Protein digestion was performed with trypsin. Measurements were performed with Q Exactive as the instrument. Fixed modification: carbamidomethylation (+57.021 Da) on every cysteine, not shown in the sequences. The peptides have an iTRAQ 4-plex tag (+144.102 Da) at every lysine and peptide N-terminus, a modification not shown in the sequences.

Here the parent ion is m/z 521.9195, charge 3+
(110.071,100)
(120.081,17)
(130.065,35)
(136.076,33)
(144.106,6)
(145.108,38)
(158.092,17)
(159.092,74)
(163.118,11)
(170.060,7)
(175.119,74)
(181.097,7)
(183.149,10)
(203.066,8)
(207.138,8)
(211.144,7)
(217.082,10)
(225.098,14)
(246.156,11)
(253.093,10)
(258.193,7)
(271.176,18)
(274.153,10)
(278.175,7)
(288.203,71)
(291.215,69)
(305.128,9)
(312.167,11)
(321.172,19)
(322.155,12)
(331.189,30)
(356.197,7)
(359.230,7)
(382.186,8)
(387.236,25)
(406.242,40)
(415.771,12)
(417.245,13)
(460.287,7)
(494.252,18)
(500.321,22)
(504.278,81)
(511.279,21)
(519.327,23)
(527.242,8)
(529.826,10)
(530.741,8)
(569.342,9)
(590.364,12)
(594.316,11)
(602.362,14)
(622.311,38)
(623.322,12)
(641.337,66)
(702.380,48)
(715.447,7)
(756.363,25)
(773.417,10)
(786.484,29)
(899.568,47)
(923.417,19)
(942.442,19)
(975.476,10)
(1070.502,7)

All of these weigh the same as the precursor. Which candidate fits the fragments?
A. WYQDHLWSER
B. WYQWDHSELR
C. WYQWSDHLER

WYQWDHSELR, listed as B. Counting the matched b and y ions gives 6 for A, 14 for B and 8 for C.

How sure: secure
Annotation:
immonium H: 110.071
immonium Y: 136.076
intact tag: 145.108
y1-NH3: 158.092
immonium W: 159.092
y1: 175.119
int(SE): 217.082
int(HS): 225.098
int(DH): 253.093
y2-NH3: 271.176
y2: 288.203
y5-H2O²⁺: 312.167
y5²⁺: 321.172
b1: 331.189
y3: 417.245
b2: 494.252
y4: 504.278
y8-NH3²⁺: 527.242
b6²⁺: 530.741
a3: 594.316
b3: 622.311
y5-H2O: 623.322
y5: 641.337
y6: 756.363
b5: 923.417
y7: 942.442
y8: 1070.502